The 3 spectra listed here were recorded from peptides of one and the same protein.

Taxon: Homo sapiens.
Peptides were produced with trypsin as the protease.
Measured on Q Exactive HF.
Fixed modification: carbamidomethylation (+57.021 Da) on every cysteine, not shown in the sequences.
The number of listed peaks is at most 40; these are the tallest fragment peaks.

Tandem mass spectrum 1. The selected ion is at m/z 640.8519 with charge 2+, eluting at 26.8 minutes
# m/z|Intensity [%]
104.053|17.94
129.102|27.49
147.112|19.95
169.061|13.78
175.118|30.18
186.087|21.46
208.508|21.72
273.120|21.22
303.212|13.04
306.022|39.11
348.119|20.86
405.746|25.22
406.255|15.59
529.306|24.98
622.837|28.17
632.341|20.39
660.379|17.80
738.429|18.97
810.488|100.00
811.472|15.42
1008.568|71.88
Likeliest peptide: QGSPTPALPEKR [99%]
Labelled peaks: 169.061 b2-NH3 | 175.118 y1 | 186.087 b2 | 273.120 b3 | 303.212 y2 | 405.746 y7(2+) | 529.306 y4 | 632.341 p-NH3(2+) | 810.488 y7 | 1008.568 y9

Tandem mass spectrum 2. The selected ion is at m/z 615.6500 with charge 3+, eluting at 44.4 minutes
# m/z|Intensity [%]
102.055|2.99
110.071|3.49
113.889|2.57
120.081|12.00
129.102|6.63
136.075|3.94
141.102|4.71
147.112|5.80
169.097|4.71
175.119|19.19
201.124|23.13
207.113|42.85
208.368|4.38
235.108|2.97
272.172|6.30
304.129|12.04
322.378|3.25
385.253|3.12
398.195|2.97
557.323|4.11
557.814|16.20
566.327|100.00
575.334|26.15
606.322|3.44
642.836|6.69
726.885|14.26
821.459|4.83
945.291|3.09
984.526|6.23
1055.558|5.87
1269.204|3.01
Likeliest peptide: SFSAPATQAYGHEIPLR [99%]
Labelled peaks: 102.055 immonium E | 110.071 immonium H | 120.081 immonium F | 136.075 immonium Y | 175.119 y1 | 207.113 a2 | 235.108 b2 | 304.129 b3-H2O | 385.253 y3 | 642.836 y11(2+) | 726.885 y13(2+) | 821.459 y7 | 984.526 y8 | 1055.558 y9

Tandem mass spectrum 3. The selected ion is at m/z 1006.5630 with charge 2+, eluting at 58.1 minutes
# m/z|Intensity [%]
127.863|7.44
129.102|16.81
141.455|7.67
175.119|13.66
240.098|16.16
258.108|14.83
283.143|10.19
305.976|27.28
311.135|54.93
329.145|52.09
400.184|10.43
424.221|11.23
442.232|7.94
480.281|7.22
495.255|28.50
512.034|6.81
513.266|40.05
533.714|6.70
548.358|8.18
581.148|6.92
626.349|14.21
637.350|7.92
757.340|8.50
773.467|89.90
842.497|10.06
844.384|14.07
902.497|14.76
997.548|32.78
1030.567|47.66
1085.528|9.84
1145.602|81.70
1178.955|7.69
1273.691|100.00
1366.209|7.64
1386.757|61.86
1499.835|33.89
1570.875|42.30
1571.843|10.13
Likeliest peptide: EQAIALLKDQEPGAFIIR [99%]
Labelled peaks: 175.119 y1 | 240.098 b2-H2O | 258.108 b2 | 311.135 b3-H2O | 329.145 b3 | 424.221 b4-H2O | 442.232 b4 | 495.255 b5-H2O | 513.266 b5 | 548.358 y4 | 626.349 b6 | 637.350 y11(2+) | 773.467 y7 | 842.497 y15(2+) | 902.497 y8 | 997.548 p-H2O(2+) | 1030.567 y9 | 1145.602 y10 | 1273.691 y11 | 1386.757 y12 | 1499.835 y13 | 1570.875 y14

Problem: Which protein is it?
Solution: Tensin-1 (TNS1, Q9HBL0).